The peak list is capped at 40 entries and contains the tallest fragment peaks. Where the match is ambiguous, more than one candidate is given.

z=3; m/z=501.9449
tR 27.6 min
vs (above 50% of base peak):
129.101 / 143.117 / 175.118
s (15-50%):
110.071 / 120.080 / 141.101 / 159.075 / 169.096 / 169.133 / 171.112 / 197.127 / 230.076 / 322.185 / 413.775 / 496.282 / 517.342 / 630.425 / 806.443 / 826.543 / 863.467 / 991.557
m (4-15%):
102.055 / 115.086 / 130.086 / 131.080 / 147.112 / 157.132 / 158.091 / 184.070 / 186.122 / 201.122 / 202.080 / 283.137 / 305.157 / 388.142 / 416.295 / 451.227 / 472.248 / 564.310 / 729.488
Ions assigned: 175.118 (y1+); 322.185 (y2+); 451.227 (y3+); 564.310 (y4+); 806.443 (y6+); 863.467 (y7+); 991.557 (y8+); 496.282 (y8++); 171.112 (b2+); 158.091 (y1-NH3+); 305.157 (y2-NH3+); 143.117 (a2+); 186.122 (internal KG); 202.080 (internal ND-CO); 230.076 (internal ND); 102.055 (imm. E); 120.080 (imm. F)
Putative peptide: AVNDIKGGK[Carbamidomethyl]IEFR - 0.70; alternatively anything else - 0.30
Observed mass: 1502.813 Da

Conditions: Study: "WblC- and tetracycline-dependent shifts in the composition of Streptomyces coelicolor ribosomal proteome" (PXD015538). The sample was taken from Streptomyces coelicolor A3(2). Recorded for this sample: strain: A3(2); material: 70S ribosome fraction; genotype: wblC deletion mutant; treatment: tetracycline; dose: 0.25 µg/ml; time: 2 h. The protease used was trypsin. The peptide ions were fragmented by HCD; the mass spectrometer was Q Exactive.